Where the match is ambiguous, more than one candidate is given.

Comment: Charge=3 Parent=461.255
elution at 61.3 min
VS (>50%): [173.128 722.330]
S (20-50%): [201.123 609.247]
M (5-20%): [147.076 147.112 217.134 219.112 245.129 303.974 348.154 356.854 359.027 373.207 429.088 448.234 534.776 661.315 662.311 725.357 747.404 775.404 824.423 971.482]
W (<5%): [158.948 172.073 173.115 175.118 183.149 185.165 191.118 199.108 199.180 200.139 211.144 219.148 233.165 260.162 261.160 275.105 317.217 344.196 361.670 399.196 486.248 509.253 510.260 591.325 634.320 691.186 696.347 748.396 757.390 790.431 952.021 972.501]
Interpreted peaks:
147.112: y1 +K
373.207: y3 +PE
510.260: y4 +H
725.357: y6 +NT
824.423: y7 +V
971.482: y8 +F
486.248: y8++
534.776: y9++ +P
356.854: y9+++
591.325: y10++ +L
201.123: b2 +TV
173.128: a2
183.149: LP-CO internal
211.144: LP internal
217.134: PF-CO internal
245.129: PF internal
344.196: PFV internal
696.347: PFVNTH internal
Plausible peptides:
- TVLPFVNTHPEK | almost certain
Mods: none
Matched intensity: 48%
Cleavages seen: 8 of 11
Precursor neutral mass: 1380.743 Da
Order taken from the database: T1-V2, N7-T8, P10-E11

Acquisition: Source species: Bos taurus. The sample: material: hypothalamic arcuate nucleus. The protein sample was treated with trypsin for digestion. The peptide ions were fragmented by HCD; the mass spectrometer was Q Exactive HF.